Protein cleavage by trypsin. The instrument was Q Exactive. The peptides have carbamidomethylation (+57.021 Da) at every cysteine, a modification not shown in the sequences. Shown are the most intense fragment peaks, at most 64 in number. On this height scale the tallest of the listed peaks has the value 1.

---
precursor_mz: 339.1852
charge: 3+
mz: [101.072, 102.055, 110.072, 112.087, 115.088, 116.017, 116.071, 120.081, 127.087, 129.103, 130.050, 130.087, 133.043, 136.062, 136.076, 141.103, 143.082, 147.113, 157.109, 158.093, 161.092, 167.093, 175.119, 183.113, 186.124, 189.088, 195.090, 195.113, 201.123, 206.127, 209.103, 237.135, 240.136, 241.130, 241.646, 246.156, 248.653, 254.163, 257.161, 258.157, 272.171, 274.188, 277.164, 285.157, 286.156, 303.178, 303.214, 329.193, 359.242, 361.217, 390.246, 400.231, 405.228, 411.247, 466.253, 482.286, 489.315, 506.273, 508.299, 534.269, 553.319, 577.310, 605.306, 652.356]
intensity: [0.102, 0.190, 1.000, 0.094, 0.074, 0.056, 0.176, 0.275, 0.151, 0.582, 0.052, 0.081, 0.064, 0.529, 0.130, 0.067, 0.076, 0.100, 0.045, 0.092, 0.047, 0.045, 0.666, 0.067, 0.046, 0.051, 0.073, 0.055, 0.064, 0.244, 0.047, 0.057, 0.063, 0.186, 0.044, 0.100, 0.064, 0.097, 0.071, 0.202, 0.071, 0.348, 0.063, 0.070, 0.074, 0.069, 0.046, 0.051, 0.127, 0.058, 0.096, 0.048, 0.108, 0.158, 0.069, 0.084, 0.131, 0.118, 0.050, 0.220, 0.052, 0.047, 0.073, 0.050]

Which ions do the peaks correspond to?
y1 +R	175.119
y2 +V	274.188
y3 +H	411.247
y3++	206.127
y4 +A	482.286
y4++	241.646
b2 +TR	258.157
b3 +F	405.228
b4 +E	534.269
b5 +A	605.306
y1-H2O	157.109
y1-NH3	158.093
y2-NH3	257.161
b2-NH3	241.130
a4	506.273
a5	577.310
internal AH	209.103
internal HV	237.135
immonium E	102.055
immonium H	110.072
immonium R-NH3	112.087
immonium F	120.081

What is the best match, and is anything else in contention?
TRFEAHVR (very strong, 99%)

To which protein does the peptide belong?
Cullin-1 (cul-1, V5IP38), residues 339 to 346.

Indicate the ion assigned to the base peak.
The annotation at m/z 110.072 is immonium H, which stands for the immonium ion of histidine.

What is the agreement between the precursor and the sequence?
The m/z calculates to 339.1859, so the error is -2.1 ppm.

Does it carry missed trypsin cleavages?
Cleavage was missed after R2, for a total of 1.